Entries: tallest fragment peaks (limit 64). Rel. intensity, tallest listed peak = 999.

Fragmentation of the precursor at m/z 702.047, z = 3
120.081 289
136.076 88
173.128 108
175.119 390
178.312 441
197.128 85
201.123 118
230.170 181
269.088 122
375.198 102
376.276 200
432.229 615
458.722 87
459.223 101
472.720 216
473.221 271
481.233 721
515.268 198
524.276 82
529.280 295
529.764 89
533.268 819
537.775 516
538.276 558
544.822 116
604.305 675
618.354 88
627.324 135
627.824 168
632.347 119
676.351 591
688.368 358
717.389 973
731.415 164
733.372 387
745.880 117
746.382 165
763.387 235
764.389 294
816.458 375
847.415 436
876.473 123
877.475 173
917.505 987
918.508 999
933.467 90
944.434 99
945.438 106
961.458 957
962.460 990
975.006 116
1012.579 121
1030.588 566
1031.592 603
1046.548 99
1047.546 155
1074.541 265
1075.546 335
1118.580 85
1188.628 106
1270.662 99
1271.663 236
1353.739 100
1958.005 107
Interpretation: [+229.1629]-SDPFGNNLLTVIAGTAER
Match confidence: 99%
Modifications: a TMT 6/10/11-plex tag on the N-terminus | Molecular formula: C89[13C]4H151N24[15N]O30 | Share of listed intensity explained: 66% | Bond coverage: 14 of 17 | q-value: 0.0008 | Order not fixed by the main ion series: S1-D2, G14-T15, A16-E17
Fragment matches: y1 175.12, y3 375.20, y5 533.27, y6 604.31, y7 717.39, y8 816.46, y9 917.51, y10 1030.59, b2 432.23, b3 529.28, b4 676.35, b5 733.37, b6 847.42, b7 961.46, b8 1074.54, y4-NH3 459.22, y10-H2O 1012.58, y13-H2O 1353.74, b7-NH3 944.43, b10-H2O 1270.66, a7 933.47, a8 1046.55, internal TV-CO 173.13, internal TV 201.12, imm. F 120.08, cleaved tag 230.17, y9 iso1 918.51, b7-NH3 iso1 945.44, b7 iso1 962.46, y10 iso1 1031.59, b8 iso1 1075.55

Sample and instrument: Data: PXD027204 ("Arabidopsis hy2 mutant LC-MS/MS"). organism=Arabidopsis thaliana. Conditions of this sample: strain: Col-4; material: seedlings; genotype: wild type; medium: half-strength Murashige and Skoog, 1% sucrose, agar; fraction: 5. For digestion, trypsin was used. Instrument: Orbitrap Fusion Lumos (fragmentation by HCD).